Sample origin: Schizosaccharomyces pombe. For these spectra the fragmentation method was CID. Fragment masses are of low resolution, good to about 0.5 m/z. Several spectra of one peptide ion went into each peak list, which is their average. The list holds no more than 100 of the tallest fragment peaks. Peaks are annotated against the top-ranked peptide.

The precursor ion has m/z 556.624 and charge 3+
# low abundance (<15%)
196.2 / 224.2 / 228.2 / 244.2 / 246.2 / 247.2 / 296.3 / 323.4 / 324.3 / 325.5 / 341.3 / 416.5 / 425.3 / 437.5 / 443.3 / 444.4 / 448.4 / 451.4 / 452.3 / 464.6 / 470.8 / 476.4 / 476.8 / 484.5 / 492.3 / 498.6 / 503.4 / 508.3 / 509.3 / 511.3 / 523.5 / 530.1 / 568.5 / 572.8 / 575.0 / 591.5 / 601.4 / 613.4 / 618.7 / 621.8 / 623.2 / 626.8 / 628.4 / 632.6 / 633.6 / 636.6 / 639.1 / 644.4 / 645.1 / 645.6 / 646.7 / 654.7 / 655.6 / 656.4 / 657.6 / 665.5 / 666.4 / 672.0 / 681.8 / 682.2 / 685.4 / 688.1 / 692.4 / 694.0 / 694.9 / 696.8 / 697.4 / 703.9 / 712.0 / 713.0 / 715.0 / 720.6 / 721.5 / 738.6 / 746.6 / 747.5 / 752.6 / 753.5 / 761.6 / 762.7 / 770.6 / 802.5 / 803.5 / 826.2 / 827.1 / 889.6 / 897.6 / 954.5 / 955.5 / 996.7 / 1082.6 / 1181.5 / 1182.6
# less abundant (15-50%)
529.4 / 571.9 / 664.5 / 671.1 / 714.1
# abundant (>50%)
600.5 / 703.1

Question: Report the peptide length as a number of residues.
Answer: Peptide length = 14 residues.

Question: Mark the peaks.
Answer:
228.2  y2-H2O
246.2  y2
341.3  b3
452.3  b4-NH3
476.4  y12^3+
509.3  b5-NH3
523.5  y8^2+
571.9  y9^2+ or b10-H2O^2+
600.5  y10^2+
655.6  y11-H2O^2+ or y5
664.5  y11^2+
703.1  b12-H2O^2+
712.0  b12^2+
714.1  y12^2+
752.6  b13-H2O^2+
770.6  y13^2+

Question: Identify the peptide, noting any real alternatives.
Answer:
  QLVQGPRSFFM(+15.99)DVK: 0.99

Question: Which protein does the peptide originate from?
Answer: Small ribosomal subunit protein eS27 (rps27, O74330), residues 23 to 36.

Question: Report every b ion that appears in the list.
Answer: b3 and b12.